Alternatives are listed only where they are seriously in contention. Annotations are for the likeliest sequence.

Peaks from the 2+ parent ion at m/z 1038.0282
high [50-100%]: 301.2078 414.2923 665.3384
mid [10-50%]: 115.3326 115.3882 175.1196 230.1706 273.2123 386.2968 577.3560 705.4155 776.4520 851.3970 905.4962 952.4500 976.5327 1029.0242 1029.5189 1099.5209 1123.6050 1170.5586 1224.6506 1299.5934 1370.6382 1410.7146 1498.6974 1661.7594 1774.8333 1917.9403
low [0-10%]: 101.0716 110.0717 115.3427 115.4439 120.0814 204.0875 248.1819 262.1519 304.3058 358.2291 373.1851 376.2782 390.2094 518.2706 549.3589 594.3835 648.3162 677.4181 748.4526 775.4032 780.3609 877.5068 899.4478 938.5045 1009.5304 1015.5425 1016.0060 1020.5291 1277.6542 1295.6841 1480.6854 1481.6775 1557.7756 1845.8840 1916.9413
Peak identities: 175.1196 (y1), 262.1519 (y2), 390.2094 (y3), 518.2706 (y4), 665.3384 (y5), 780.3609 (y6), 851.3970 (y7), 952.4500 (y8), 1099.5209 (y9), 1170.5586 (y10), 1299.5934 (y11), 1370.6382 (y12), 1498.6974 (y13), 1661.7594 (y14), 1774.8333 (y15), 301.2078 (b1), 414.2923 (b2), 577.3560 (b3), 705.4155 (b4), 776.4520 (b5), 905.4962 (b6), 976.5327 (b7), 1123.6050 (b8), 1224.6506 (b9), 1295.6841 (b10), 1410.7146 (b11), 1557.7756 (b12), 373.1851 (y3-NH3), 648.3162 (y5-NH3), 1480.6854 (y13-H2O), 1481.6775 (y13-NH3), 273.2123 (a1), 386.2968 (a2), 549.3589 (a3), 677.4181 (a4), 748.4526 (a5), 1029.0242 (precursor-H2O++), 1029.5189 (precursor-NH3++), 101.0716 (immonium Q), 120.0814 (immonium F), 230.1706 (whole tag)
Best match: (tmt)-ALYQAEAFTADFQQSR
Confidence: 0.99
Molecular formula: C90[13C]4H140N23[15N]O29; Calculated mass: 2074.0323 Da; Share of listed intensity explained: 84%; Observed mass: 2074.042 Da; Order taken from the database: none

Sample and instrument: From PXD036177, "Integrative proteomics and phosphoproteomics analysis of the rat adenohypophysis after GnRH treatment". The biological material was derived from Rattus norvegicus. Sample conditions: material: adenohypophysis; multiplexed conditions: negative control and GnRH (gonadorelin) treated. Proteins were proteolysed with trypsin. The peptide ions were fragmented by HCD; the mass spectrometer was Q Exactive HF.